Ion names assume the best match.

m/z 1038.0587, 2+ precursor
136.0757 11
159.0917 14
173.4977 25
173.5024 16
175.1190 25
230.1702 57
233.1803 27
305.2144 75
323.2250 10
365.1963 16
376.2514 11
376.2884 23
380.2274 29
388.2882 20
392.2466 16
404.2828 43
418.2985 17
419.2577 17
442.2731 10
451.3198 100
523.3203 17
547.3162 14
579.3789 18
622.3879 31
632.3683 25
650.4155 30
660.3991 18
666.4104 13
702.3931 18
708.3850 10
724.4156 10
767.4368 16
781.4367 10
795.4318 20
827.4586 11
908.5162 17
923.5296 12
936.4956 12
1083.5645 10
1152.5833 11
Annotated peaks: {"451.3198": "y1 +K[TMTpro]", "579.3789": "y2 +Q", "650.4155": "y3 +A", "923.5296": "y5 +C[Carbamidomethyl]I", "404.2828": "b1 +[TMTpro]-V", "632.3683": "b3 +NN", "795.4318": "b4 +Y", "908.5162": "b5 +I", "1152.5833": "b7 +ED", "376.2884": "a1", "767.4368": "a4", "136.0757": "immonium Y", "305.2144": "tag ion"}
Likeliest peptide: [TMTpro]-VNNYIEDC[Carbamidomethyl]IAQK[TMTpro], 0.99
Molecular formula: C78[13C]14H149N19[15N]4O28S; Calculated monoisotopic mass: 2074.1014 Da; Error: +0.7 ppm; Matched intensity: 45%; Backbone bonds with an ion: 8 of 11; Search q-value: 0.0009; From protein: Vacuolar protein sorting-associated protein 33A (Vps33a, Q63615); Residues: 390-401; Species: Rattus norvegicus; Precursor neutral mass: 2074.103 Da; Order taken from the database: E6-D7, C8-I9

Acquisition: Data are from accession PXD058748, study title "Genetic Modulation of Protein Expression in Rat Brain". Material from Rattus norvegicus was analysed. Recorded for this sample: material: whole brain. The protease used was trypsin. Spectra were recorded on Orbitrap Fusion using HCD fragmentation.